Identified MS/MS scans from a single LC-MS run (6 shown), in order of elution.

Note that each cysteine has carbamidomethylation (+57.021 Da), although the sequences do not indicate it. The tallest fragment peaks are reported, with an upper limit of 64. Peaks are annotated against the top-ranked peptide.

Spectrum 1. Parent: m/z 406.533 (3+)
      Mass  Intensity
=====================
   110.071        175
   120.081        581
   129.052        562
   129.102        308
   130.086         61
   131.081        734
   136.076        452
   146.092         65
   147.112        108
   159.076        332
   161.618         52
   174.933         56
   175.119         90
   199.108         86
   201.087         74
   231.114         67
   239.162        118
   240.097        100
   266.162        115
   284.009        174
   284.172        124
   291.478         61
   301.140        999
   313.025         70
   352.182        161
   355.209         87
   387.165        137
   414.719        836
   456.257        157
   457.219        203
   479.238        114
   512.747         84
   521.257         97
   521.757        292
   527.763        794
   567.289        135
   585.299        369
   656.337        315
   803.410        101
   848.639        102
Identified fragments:
* 131.081 = a2
* 120.081 = immonium F
* 585.299 = y5
* 159.076 = b2
* 656.337 = y6
* 129.102 = y1-H2O
* 521.757 = y9-NH3^2+
* 110.071 = immonium H
* 456.257 = y4
* 567.289 = y5-H2O
* 284.172 = y2
* 266.162 = y2-H2O
* 147.112 = y1
* 803.410 = y7
* 521.257 = y9-H2O^2+
* 355.209 = y3
* 130.086 = y1-NH3
Possible identities: {"SAQQFAETAHK": "very high"}

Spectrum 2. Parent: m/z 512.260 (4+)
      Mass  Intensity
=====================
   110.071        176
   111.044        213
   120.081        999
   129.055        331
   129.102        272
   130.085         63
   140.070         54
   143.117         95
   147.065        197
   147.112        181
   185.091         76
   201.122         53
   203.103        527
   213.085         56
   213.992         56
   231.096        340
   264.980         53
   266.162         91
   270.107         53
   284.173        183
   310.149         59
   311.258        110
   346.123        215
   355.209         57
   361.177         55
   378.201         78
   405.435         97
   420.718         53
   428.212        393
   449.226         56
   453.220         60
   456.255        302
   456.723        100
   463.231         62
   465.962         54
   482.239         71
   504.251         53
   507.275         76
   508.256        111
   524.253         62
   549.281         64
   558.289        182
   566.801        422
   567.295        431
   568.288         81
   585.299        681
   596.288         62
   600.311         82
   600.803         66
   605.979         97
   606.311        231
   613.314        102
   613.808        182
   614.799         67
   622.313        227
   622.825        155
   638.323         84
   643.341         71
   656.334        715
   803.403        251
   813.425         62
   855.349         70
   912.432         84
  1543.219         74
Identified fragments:
* 120.081 = immonium F
* 656.334 = y6
* 585.299 = y5
* 203.103 = int TE-CO
* 567.295 = y5-H2O
* 231.096 = int TE
* 456.255 = y4
* 129.102 = y1-H2O
* 803.403 = y7
* 622.313 = b11^2+
* 346.123 = int TED
* 284.173 = y2
* 613.808 = b11-NH3^2+
* 558.289 = b10^2+
* 147.112 = y1
* 110.071 = immonium H
* 613.314 = b11-H2O^2+
* 266.162 = y2-H2O
* 638.323 = y6-H2O
* 549.281 = b10-H2O^2+
* 130.085 = y1-NH3
* 310.149 = int TAH
* 355.209 = y3
* 213.085 = int TE-H2O
Possible identities: {"KTEDLKNSAQQFAETAHK": "very high"}

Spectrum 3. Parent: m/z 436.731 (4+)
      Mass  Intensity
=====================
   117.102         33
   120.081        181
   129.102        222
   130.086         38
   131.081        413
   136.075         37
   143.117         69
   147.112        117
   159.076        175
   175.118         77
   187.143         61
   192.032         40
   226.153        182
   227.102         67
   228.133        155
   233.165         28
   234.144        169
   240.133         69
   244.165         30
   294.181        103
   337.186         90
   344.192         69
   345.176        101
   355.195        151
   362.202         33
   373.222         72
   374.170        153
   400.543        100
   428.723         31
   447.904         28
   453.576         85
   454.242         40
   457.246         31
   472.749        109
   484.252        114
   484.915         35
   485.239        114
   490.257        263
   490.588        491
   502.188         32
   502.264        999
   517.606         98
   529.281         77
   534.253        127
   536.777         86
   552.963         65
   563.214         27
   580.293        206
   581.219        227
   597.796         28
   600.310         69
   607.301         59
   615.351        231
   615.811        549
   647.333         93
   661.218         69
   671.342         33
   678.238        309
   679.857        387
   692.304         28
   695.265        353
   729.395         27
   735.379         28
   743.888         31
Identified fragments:
* 615.811 = y11^2+
* 131.081 = a2
* 679.857 = y12^2+
* 580.293 = y10^2+
* 159.076 = b2
* 472.749 = y8^2+
* 536.777 = y9^2+
* 453.576 = y12^3+
* 175.118 = y1
* 529.281 = y14^3+
* 240.133 = b3-H2O
* 552.963 = y15^3+
* 607.301 = y11-NH3^2+
* 671.342 = y12-NH3^2+
* 743.888 = y13^2+
* 735.379 = y13-NH3^2+
Possible identities: {"SAVQKASQALNERGER": "very high"}

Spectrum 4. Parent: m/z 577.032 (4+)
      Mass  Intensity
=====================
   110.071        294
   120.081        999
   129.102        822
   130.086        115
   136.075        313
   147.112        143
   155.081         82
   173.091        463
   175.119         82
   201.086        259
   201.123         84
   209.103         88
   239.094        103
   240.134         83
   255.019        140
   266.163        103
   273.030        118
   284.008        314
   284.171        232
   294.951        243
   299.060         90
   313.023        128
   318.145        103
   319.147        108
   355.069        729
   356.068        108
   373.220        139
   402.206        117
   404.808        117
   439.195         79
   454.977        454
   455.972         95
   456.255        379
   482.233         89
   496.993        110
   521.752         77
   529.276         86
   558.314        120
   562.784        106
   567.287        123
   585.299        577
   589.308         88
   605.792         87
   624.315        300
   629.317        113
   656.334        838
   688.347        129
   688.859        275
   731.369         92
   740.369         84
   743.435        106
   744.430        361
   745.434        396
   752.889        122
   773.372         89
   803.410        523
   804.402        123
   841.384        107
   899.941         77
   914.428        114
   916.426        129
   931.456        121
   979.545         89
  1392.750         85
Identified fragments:
* 120.081 = immonium F
* 656.334 = y6
* 129.102 = y1-H2O
* 585.299 = y5
* 803.410 = y7
* 456.255 = y4
* 110.071 = immonium H
* 284.171 = y2
* 147.112 = y1
* 916.426 = b16-NH3^2+
* 567.287 = y5-H2O
* 931.456 = y8
* 402.206 = y7^2+
* 130.086 = y1-NH3
* 914.428 = y8-NH3
* 266.163 = y2-H2O
* 439.195 = int ETAH
* 521.752 = y9-NH3^2+
* 899.941 = y16-H2O^2+
Possible identities: {"EEKTEDLKNSAQQFAETAHK with an M+1 precursor": "high"}

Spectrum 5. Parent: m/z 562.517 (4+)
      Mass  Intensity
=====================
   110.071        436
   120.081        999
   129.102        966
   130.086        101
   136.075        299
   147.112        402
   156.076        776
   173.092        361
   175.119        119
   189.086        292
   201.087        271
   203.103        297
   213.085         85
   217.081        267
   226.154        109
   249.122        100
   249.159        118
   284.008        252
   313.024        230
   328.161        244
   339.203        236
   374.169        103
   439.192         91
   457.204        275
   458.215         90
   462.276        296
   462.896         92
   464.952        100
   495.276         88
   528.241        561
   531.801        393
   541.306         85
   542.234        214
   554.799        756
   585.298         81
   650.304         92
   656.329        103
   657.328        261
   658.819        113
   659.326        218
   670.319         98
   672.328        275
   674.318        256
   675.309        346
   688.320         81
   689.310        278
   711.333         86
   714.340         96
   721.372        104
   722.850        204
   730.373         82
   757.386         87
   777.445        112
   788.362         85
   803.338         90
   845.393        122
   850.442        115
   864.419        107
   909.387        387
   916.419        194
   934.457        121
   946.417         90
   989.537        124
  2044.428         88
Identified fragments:
* 120.081 = immonium F
* 156.076 = y1
* 528.241 = y5
* 110.071 = immonium H
* 173.092 = a2
* 675.309 = y6
* 457.204 = y4
* 201.087 = b2
* 674.318 = b18^3+
* 328.161 = y3
* 722.850 = b13^2+
* 916.419 = b8
* 658.819 = b12^2+
* 714.340 = b13-NH3^2+
* 650.304 = b12-NH3^2+
* 439.192 = y4-H2O
* 803.338 = b7
* 688.320 = b6
Possible identities: {"AEEKTEDLKNSAQQFAETAH": "very high"}

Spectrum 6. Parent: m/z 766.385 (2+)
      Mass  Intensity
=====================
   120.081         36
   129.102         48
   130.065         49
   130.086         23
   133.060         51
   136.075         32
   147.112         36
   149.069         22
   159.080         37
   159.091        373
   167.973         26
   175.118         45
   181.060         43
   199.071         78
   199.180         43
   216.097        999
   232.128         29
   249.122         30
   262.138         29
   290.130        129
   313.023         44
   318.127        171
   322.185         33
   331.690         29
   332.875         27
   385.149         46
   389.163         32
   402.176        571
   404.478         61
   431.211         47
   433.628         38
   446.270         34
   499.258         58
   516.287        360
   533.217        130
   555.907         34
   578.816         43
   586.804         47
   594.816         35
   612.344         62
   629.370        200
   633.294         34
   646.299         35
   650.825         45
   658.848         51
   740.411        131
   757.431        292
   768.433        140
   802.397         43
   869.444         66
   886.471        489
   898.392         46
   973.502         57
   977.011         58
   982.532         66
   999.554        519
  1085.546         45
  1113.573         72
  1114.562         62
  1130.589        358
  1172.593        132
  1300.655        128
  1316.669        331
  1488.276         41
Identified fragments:
* 216.097 = b2
* 402.176 = b3
* 999.554 = y8
* 886.471 = y7
* 159.091 = immonium W
* 516.287 = y4
* 1130.589 = y9
* 1316.669 = y10
* 757.431 = y6
* 629.370 = y5
* 318.127 = int WM
* 1172.593 = b9
* 533.217 = b4
* 290.130 = int WM-CO
* 199.071 = b2-NH3
* 1113.573 = y9-NH3
* 982.532 = y8-NH3
* 869.444 = y7-NH3
* 612.344 = y5-NH3
* 499.258 = y4-NH3
* 133.060 = y1
* 431.211 = int WML
* 385.149 = b3-NH3
* 650.825 = b10^2+
* 646.299 = b5
* 232.128 = y2
Possible identities: {"SQWMLEQLRQVN": "very high"}

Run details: organism=Homo sapiens. Fragmentation was done with HCD.